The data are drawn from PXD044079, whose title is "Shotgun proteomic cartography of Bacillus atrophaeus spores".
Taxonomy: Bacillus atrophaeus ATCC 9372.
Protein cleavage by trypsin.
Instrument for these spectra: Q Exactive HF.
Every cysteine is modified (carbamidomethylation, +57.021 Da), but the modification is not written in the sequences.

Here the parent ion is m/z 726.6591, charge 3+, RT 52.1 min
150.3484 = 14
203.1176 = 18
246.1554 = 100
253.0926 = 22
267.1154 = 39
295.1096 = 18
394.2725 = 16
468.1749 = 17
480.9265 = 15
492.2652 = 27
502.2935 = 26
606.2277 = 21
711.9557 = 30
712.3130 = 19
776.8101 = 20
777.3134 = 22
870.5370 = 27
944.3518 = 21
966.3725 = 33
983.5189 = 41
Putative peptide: M[Oxidation]FGQSCHAMEPNNGVNAGIK (tentative, 60%)
Observed mass: 2176.955 Da
Marked peaks: 502.2935 y5+, 983.5189 y10+, 492.2652 y10++, 295.1096 b2+ +M[Oxidation]F, 468.1749 b8++, 267.1154 a2+